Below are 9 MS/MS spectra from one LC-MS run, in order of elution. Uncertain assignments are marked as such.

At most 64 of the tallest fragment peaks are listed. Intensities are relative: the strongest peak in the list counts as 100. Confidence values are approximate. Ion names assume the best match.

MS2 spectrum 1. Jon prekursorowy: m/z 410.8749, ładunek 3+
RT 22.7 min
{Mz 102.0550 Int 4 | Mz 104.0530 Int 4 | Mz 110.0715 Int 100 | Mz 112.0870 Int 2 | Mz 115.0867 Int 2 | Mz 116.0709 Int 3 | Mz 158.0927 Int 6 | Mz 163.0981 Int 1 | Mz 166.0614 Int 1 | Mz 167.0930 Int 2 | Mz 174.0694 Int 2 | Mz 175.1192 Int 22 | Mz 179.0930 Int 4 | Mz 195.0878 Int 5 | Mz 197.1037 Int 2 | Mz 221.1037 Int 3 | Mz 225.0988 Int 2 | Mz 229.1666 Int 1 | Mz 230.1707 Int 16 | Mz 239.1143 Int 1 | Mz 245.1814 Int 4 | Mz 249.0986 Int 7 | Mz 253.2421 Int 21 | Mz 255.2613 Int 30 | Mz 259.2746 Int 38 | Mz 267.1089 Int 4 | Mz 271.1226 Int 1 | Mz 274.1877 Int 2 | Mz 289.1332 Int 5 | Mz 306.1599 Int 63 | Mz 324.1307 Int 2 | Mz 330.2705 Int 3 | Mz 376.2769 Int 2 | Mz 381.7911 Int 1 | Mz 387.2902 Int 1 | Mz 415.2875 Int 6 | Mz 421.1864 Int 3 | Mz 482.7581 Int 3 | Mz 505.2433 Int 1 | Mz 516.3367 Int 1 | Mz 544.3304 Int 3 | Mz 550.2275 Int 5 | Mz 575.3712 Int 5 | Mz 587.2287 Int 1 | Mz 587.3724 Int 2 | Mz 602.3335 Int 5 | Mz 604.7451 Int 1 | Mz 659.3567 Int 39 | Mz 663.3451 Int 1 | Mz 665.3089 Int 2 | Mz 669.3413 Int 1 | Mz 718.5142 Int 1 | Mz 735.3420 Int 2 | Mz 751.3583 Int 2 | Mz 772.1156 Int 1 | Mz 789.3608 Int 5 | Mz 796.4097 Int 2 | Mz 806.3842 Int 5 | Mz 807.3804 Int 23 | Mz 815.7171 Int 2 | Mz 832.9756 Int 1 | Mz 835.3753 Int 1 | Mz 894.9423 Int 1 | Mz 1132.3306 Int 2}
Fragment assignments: 102.0550 a1 | 104.0530 Imm-M | 110.0715 Imm-H | 112.0870 Imm-R-NH3 | 158.0927 y1-NH3 | 167.0930 internal HG-CO | 175.1192 y1 | 195.0878 internal HG | 230.1707 cleaved tag | 239.1143 a2 | 249.0986 b2-H2O | 267.1089 b2 | 289.1332 y2-NH3 | 306.1599 y2 | 324.1307 b3 | 387.2902 internal GK[TMT6plex]-CO | 415.2875 internal GK[TMT6plex] | 421.1864 y3 | 482.7581 y6 2+ | 544.3304 internal GK[TMT6plex]E | 550.2275 y4 | 602.3335 internal K[TMT6plex]ED | 659.3567 internal GK[TMT6plex]ED
Rank 1: [Acetyl]-SHGK[TMT6plex]EDMR
Confidence: fairly confident
Source protein: Sulfhydryl light chain (MGAL_10B031769, A0A8B6CFE5)
Organism: Mytilus galloprovincialis
Neutral mass: 1229.603 Da

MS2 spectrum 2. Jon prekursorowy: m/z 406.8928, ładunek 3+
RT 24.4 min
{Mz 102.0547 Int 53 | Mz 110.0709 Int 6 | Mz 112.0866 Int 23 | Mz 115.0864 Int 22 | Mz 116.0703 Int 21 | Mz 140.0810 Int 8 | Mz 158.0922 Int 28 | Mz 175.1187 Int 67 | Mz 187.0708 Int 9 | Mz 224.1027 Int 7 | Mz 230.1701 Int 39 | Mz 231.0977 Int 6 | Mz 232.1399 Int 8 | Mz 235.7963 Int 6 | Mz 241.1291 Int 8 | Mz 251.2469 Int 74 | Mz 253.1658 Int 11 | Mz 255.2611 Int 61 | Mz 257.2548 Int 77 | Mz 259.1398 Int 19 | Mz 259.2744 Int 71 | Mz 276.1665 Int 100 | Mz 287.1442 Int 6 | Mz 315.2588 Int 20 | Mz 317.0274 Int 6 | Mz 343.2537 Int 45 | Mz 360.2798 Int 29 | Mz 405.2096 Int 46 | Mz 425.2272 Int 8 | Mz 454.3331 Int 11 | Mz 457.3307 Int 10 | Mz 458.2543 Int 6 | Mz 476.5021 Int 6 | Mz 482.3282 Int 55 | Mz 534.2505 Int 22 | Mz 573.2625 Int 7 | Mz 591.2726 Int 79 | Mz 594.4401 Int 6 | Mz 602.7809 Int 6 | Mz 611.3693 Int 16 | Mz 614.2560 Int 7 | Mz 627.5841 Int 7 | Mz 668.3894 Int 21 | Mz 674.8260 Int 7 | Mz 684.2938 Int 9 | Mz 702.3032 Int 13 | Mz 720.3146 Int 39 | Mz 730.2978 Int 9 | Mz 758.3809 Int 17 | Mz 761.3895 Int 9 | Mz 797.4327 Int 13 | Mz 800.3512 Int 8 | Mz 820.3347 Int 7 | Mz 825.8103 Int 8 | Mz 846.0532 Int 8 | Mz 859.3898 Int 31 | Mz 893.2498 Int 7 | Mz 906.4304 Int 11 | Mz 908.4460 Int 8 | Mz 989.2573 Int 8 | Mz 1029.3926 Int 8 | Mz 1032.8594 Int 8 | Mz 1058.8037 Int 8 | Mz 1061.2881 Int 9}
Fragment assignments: 102.0547 Imm-E | 112.0866 Imm-R-NH3 | 158.0922 y1-NH3 | 175.1187 y1 | 187.0708 internal EG | 230.1701 cleaved tag | 231.0977 internal ET | 259.1398 y2-NH3 | 276.1665 y2 | 315.2588 a1 | 343.2537 b1 | 405.2096 y3 | 482.3282 b2-NH3 | 534.2505 y4 | 573.2625 y5-H2O | 591.2726 y5 | 611.3693 b3-NH3 | 668.3894 b4-NH3 | 702.3032 y6-H2O | 720.3146 y6 | 797.4327 b5-NH3 | 859.3898 y7-NH3
Rank 1: [TMT6plex]-IREGEETR
Confidence: confident
Source protein: Rootletin (MGAL_10B030738, A0A8B6DTX0)
Organism: Mytilus galloprovincialis
Neutral mass: 1217.657 Da

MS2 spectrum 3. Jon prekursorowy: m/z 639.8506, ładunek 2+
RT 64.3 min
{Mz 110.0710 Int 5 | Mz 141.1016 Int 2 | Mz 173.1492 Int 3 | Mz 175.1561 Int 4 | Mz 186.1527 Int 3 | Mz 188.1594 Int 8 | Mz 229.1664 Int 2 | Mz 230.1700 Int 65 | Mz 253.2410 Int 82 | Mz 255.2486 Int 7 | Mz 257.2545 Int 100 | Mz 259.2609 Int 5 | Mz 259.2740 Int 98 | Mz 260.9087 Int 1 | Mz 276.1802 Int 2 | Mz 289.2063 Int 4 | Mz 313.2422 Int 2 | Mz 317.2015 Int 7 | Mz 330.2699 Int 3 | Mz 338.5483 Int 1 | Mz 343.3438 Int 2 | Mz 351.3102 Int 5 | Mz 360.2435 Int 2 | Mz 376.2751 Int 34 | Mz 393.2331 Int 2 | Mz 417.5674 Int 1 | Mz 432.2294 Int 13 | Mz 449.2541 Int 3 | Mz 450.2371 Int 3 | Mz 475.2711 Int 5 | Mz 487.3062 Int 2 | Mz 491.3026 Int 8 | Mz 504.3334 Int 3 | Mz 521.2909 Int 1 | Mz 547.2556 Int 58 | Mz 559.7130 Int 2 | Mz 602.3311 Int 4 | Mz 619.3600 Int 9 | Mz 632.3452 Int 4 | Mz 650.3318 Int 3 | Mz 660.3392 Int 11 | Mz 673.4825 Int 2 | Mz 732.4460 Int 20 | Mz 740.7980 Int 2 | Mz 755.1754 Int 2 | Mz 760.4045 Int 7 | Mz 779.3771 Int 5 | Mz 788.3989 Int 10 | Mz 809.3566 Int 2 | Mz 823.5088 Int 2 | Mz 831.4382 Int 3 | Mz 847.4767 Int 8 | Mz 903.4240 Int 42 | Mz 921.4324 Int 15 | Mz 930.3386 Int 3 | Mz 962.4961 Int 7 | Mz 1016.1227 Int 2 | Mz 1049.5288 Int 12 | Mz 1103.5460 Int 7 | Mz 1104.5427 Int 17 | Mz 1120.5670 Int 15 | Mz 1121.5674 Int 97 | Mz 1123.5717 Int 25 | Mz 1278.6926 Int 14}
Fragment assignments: 230.1700 cleaved tag | 289.2063 a1 | 317.2015 b1 | 376.2751 y1 | 432.2294 b2 | 491.3026 y2 | 547.2556 b3 | 602.3311 y3-NH3 | 619.3600 y3 | 632.3452 a4 | 660.3392 b4 | 732.4460 y4 | 760.4045 a5 | 788.3989 b5 | 847.4767 y5 | 903.4240 b6 | 962.4961 y6 | 1278.6926 precursor
Rank 1: [TMT6plex]-SDDLQDK[TMT6plex]
Confidence: fairly confident
Source protein: CYRIA/CYRIB Rac1 binding domain-containing protein (MGAL_10B050588, A0A8B6FTK4)
Organism: Mytilus galloprovincialis
Neutral mass: 1277.687 Da

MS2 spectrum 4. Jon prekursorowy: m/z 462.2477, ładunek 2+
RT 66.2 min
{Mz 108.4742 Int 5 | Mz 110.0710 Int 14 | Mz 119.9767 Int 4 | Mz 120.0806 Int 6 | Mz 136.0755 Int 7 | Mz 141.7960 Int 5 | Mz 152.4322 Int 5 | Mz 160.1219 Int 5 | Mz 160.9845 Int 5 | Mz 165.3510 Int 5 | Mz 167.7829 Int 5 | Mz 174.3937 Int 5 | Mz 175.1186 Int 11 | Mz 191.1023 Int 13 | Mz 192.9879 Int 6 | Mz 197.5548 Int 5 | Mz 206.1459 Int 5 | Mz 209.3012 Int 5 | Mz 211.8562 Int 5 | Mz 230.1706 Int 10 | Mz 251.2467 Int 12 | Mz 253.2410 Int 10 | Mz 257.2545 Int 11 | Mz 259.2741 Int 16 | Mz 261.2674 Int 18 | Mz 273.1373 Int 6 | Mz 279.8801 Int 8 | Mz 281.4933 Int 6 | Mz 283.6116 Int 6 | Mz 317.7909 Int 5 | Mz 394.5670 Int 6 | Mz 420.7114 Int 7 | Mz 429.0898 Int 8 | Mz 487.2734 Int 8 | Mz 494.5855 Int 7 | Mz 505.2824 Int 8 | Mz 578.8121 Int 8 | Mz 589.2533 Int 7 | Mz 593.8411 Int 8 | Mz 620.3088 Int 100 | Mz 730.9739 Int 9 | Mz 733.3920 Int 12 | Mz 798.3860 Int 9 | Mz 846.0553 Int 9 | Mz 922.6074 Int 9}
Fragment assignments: no ion series assigned
Rank 1: none found
Neutral mass: 922.481 Da

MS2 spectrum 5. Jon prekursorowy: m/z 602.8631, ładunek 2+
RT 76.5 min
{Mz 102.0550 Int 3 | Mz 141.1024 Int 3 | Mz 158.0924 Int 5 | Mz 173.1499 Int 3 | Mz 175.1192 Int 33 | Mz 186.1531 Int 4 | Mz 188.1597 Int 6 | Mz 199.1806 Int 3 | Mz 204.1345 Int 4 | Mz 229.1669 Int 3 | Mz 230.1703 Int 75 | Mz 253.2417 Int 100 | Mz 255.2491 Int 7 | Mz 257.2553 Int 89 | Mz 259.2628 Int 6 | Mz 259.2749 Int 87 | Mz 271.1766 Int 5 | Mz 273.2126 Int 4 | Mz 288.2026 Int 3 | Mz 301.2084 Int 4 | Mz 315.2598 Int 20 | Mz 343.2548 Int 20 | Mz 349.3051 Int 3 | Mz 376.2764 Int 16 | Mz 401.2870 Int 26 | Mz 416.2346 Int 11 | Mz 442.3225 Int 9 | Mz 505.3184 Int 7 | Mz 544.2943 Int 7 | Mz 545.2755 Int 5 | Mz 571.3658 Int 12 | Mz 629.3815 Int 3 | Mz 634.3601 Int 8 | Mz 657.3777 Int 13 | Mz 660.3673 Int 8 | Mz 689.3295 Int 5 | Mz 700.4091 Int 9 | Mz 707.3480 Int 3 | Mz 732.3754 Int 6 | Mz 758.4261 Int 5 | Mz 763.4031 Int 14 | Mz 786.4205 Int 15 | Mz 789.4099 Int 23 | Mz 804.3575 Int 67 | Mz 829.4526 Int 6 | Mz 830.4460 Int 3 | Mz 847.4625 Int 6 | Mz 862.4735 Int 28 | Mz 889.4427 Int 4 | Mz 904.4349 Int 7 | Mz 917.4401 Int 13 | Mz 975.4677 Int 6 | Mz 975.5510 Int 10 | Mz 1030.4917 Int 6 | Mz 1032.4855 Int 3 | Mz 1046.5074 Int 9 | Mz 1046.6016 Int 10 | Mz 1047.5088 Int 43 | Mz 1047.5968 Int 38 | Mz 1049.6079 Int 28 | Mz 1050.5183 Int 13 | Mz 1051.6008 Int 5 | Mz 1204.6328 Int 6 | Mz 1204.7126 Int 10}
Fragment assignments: no ion series assigned
Rank 1: unassigned
Neutral mass: 1203.712 Da

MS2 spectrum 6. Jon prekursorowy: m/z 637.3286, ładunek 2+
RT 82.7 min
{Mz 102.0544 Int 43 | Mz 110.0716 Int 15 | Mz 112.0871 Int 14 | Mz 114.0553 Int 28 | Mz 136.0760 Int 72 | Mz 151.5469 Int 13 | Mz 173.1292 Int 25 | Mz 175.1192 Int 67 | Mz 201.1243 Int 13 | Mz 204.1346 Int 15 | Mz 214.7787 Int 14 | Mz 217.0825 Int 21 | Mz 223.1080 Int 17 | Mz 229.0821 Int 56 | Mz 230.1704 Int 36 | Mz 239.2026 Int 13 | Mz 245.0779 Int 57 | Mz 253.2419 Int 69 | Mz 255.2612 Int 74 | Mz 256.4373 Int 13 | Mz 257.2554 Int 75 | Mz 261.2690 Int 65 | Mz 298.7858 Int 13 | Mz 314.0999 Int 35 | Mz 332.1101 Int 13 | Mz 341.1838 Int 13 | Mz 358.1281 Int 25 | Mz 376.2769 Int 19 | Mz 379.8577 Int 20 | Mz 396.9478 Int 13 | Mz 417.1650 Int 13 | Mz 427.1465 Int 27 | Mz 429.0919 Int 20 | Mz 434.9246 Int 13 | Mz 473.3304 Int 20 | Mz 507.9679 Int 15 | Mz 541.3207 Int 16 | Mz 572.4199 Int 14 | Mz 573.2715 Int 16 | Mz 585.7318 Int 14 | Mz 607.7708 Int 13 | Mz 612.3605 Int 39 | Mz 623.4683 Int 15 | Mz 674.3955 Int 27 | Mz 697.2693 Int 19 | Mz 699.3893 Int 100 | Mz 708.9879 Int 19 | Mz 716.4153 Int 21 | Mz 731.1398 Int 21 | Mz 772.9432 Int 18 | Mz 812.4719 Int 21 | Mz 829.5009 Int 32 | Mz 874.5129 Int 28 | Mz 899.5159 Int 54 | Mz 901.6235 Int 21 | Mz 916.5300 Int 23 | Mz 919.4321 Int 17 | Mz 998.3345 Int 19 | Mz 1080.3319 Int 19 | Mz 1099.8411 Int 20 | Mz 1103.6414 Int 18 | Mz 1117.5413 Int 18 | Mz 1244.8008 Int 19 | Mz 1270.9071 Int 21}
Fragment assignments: 102.0544 Imm-E | 112.0871 Imm-R-NH3 | 114.0553 b1 | 175.1192 y1 | 229.0821 b2 | 314.0999 internal DES-H2O | 332.1101 internal DES | 358.1281 b3 | 427.1465 b4-H2O | 541.3207 y4-NH3 | 612.3605 y5-NH3 | 699.3893 y6-NH3 | 716.4153 y6 | 812.4719 y7-NH3 | 829.5009 y7 | 899.5159 y8-NH3 | 916.5300 y8
Rank 1: [Acetyl]-ADESLSALNRR
Confidence: fairly confident
Source protein: Protein phosphatase 1 regulatory subunit 12B (MGAL_10B027054, A0A8B6GLS2)
Organism: Mytilus galloprovincialis
Neutral mass: 1272.643 Da

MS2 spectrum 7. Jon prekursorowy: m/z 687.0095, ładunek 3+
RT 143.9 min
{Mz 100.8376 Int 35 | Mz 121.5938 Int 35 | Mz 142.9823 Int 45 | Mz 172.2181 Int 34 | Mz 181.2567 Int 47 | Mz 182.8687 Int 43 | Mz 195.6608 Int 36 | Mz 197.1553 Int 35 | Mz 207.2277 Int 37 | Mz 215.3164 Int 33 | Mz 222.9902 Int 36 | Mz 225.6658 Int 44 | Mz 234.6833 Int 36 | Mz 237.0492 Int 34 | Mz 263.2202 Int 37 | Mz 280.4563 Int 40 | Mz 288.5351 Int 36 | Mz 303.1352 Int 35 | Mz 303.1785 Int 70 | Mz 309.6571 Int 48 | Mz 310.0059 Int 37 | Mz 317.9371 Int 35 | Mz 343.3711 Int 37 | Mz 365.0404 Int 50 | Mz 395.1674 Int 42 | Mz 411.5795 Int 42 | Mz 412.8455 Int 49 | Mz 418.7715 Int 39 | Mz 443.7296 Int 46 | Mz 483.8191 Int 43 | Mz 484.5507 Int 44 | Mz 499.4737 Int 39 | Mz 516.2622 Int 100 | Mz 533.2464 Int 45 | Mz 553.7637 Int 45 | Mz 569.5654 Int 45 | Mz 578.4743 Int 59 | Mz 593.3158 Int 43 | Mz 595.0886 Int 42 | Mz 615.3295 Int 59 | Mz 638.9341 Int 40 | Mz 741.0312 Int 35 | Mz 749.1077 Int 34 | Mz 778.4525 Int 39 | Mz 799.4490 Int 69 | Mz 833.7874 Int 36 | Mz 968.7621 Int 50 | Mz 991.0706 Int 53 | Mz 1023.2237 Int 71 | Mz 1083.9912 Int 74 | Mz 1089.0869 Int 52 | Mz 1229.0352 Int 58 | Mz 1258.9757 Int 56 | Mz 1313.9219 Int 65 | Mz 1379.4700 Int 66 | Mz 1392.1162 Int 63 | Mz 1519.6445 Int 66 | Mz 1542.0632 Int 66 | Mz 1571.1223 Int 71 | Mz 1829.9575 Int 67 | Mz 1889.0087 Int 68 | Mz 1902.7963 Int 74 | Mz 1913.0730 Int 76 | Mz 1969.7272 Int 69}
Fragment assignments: 303.1785 y2 | 516.2622 b3 | 615.3295 b4 | 799.4490 b6
Rank 1: [TMT6plex]-GDNVALIGEIDDEADQR
Confidence: tentative
Neutral mass: 2058.007 Da

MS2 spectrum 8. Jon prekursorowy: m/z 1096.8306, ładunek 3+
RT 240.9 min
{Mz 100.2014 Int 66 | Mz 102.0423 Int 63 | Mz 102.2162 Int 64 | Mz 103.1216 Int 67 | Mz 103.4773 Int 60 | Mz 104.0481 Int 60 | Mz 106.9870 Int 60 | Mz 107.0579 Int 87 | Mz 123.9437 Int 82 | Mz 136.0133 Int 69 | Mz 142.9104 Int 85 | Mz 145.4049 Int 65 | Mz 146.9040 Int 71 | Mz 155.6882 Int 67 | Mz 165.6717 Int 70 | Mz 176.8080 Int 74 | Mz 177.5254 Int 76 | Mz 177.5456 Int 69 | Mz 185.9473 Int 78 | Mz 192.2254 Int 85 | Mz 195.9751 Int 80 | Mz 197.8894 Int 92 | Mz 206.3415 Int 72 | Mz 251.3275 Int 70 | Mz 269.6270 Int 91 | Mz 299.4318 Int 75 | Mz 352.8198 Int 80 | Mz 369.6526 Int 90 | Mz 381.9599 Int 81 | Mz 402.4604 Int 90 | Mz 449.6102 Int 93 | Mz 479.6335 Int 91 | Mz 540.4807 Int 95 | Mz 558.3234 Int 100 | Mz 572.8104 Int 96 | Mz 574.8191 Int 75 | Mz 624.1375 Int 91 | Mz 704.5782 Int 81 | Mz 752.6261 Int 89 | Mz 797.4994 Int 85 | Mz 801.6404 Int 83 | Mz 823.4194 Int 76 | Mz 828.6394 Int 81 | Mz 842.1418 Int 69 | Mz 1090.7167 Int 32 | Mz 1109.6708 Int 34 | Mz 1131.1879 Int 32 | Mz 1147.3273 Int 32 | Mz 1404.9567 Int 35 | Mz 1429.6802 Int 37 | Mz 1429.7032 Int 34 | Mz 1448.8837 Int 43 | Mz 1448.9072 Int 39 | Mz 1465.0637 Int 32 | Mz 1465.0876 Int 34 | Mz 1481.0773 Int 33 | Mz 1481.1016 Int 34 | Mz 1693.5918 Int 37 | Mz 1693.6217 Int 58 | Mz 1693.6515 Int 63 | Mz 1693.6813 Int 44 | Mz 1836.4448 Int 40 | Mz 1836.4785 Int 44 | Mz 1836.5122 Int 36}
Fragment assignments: no ion series assigned
Rank 1: no peptide assigned
Neutral mass: 3287.470 Da

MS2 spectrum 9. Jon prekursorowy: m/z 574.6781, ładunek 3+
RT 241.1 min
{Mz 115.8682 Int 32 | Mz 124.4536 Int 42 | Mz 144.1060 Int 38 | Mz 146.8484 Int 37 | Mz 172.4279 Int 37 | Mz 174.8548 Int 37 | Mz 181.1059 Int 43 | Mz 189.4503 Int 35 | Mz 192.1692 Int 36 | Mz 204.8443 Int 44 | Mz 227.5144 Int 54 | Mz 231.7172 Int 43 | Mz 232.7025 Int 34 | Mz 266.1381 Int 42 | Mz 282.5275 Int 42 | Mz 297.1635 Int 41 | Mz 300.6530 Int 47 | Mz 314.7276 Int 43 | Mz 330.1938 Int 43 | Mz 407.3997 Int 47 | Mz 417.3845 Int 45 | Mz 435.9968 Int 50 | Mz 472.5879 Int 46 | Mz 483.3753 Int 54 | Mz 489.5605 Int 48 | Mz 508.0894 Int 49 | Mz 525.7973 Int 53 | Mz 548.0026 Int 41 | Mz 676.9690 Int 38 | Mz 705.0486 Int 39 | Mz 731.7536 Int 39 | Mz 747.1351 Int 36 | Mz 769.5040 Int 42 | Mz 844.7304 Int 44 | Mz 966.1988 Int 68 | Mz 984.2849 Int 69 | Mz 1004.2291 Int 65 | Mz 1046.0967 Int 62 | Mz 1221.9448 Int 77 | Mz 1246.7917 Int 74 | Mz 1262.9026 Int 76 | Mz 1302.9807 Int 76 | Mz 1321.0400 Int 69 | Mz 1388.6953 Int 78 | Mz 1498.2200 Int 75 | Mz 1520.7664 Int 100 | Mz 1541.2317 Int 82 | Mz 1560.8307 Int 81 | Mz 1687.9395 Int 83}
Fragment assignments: no ion series assigned
Rank 1: no reliable match
Neutral mass: 1721.012 Da

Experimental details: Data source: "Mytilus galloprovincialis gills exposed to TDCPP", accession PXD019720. Taxonomy: Mytilus galloprovincialis. Recorded for this sample: run type: fraction series; material: gills; mixed conditions: control, solvent control (acetone) and TDCPP 10 µg/L at 7 and 28 days; extract: high pH reversed-phase peptide fraction; fraction: fraction 1. The protein sample was treated with trypsin for digestion. Measured on LTQ Orbitrap Elite.